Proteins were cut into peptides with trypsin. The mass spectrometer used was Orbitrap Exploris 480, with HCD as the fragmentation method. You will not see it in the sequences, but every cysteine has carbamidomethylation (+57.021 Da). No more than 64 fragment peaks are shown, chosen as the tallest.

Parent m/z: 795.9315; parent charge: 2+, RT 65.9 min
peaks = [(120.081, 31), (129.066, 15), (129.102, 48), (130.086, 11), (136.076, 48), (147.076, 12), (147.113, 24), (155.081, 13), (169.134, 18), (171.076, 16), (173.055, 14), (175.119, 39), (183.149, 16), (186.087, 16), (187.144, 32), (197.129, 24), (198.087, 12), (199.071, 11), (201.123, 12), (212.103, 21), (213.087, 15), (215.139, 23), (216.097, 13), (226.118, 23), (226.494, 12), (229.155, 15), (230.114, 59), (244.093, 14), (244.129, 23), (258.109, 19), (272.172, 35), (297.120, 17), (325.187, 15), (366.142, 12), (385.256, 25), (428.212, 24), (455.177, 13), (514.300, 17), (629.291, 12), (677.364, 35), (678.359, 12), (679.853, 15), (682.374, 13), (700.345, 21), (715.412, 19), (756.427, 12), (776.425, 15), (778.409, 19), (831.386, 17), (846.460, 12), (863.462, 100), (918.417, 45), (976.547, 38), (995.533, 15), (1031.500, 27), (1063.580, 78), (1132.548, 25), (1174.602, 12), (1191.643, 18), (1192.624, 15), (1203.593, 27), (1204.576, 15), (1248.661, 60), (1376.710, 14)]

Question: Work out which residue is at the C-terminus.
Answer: Arginine (R)

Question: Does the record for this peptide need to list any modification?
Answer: Negative.

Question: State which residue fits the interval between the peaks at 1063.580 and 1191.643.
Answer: Measured gap 128.063 versus residue mass 128.059: a match to glutamine (Q).

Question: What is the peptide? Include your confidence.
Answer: LTQGQSISVYELPR, 0.99

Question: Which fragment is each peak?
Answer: y1 = 175.12, y2 = 272.17, y3 = 385.26, y4 = 514.30, y5 = 677.36, y6 = 776.43, y7 = 863.46, y8 = 976.55, y9 = 1063.58, y10 = 1191.64, y11 = 1248.66, y12 = 1376.71, b2 = 215.14, y10-NH3 = 1174.60, y12-H2O++ = 679.85, b2-H2O = 197.13, b3-H2O = 325.19, a2 = 187.14, int QG = 186.09, int QS-H2O = 198.09, int SI = 201.12, int TQ-H2O = 212.10, int QS = 216.10, int TQ = 230.11, imm. Y = 136.08
Likely interfering peptide: DGAGSATLSMAYAGYR (2+), giving b2 = 173.06, b3 = 244.09, y6 = 700.35, y7 = 831.39, y8 = 918.42, y9 = 1031.50, y10 = 1132.55